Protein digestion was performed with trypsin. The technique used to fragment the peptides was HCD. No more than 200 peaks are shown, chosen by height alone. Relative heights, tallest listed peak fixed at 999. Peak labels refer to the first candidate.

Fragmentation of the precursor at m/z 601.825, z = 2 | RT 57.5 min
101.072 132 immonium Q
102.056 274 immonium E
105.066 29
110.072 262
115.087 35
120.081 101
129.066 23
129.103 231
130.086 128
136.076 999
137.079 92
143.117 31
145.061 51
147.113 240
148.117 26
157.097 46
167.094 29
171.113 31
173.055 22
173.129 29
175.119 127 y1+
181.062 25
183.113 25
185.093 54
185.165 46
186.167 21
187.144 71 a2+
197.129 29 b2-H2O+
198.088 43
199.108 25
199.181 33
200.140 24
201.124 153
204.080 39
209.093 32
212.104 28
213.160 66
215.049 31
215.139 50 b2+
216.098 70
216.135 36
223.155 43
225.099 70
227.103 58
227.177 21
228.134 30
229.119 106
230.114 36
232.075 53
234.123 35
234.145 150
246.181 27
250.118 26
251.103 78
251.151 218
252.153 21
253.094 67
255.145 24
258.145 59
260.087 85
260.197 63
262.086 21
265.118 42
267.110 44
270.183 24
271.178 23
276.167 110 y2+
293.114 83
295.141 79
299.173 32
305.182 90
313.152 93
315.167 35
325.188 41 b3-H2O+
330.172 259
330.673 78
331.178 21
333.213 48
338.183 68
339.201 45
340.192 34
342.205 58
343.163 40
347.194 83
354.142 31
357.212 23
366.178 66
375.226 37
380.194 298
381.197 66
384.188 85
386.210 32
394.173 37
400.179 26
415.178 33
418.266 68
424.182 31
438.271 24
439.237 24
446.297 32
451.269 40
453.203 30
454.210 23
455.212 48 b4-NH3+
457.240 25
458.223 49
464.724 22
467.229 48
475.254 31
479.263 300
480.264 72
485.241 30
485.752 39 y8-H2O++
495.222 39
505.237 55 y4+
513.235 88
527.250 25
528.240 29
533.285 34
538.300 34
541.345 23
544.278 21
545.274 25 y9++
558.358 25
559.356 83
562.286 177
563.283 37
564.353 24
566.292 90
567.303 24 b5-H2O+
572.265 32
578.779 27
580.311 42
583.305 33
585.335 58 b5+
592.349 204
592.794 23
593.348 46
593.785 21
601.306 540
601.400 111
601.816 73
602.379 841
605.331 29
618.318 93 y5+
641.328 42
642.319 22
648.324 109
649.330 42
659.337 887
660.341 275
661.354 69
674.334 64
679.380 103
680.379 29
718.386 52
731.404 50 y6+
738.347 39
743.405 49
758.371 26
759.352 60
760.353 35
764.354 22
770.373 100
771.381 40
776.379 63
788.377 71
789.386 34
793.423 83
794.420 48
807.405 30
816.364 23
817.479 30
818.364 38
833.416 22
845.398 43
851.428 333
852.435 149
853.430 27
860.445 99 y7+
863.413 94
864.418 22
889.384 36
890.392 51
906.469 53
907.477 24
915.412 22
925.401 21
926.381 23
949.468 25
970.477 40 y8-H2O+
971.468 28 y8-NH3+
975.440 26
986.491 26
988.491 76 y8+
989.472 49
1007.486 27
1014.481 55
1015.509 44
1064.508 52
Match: ITQEIINDTR (confidence 0.90)
Modified residues: none; Chemical formula: C50H87N15O19; Theoretical neutral mass: 1201.6303 Da; Matched intensity: 10%; Bond coverage: 8 of 9; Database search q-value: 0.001; Observed mass: 1201.635 Da
Further peaks fit a co-eluting peptide: LHEVISGDYEPSQAEK/3 at m/z 601.29, with 147.113 is y1+; 251.151 is b2+; 347.194 is y3+; 380.194 is b3+; 475.254 is y4+; 479.263 is b4+; 562.286 is y5+; 592.349 is b5+; 659.337 is y6+; 679.380 is b6+; 788.377 is y7+; 851.428 is b8+